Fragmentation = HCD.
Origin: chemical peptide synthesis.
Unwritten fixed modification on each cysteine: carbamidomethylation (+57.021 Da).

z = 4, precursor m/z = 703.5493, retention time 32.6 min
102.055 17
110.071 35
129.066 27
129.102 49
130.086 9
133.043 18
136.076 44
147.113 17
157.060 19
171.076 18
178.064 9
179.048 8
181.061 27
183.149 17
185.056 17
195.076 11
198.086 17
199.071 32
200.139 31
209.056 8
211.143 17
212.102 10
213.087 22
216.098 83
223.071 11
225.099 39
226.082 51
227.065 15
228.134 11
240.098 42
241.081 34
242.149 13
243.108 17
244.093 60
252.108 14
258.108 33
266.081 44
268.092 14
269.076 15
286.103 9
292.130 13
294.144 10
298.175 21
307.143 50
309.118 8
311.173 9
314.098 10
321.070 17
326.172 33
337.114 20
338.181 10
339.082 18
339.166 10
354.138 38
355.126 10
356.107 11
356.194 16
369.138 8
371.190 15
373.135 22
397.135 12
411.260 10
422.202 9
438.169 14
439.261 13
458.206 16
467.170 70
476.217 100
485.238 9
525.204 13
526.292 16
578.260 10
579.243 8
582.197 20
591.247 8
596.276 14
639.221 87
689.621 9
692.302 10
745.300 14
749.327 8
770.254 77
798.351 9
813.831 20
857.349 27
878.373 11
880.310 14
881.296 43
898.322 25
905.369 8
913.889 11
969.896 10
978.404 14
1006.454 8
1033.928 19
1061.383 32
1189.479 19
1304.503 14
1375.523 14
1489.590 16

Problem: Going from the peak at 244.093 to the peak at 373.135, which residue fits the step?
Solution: They sit 129.042 apart, and that matches glutamate (E) (residue mass 129.043).

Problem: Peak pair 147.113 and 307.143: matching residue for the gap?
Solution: That is a gap of 160.030, so it matches cysteine (C) with carbamidomethylation (residue mass 160.031).

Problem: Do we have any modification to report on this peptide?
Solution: No, none.

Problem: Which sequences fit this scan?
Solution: NEEQNLQELSHNADKYQMGDCCK
Reliability: secure

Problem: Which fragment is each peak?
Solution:
102.055	E immonium
110.071	H immonium
129.102	y1-H2O
130.086	y1-NH3
133.043	C(cam) immonium
136.076	Y immonium
147.113	y1
200.139	int. NL-CO
216.098	a2
225.099	int. SH
226.082	b2-H2O
227.065	b2-NH3
228.134	int. NL
240.098	int. EQ-H2O
242.149	int. LQ
243.108	int. QN
244.093	b2
252.108	int. HN
258.108	int. EQ
292.130	int. YQ
307.143	y2
321.070	int. CC
338.181	int. LSH
355.126	b3-H2O
356.107	b3-NH3
356.194	int. QNL
371.190	int. LQE
373.135	b3
467.170	y3
485.238	int. EQNL
582.197	y4
639.221	y5
745.300	y12++
770.254	y6
813.831	y13++
857.349	y14++
880.310	y7-H2O
881.296	y7-NH3
898.322	y7
905.369	y15-NH3++
913.889	y15++
969.896	y16-NH3++
978.404	y16++
1033.928	y17-NH3++
1061.383	y8
1189.479	y9
1304.503	y10
1375.523	y11
1489.590	y12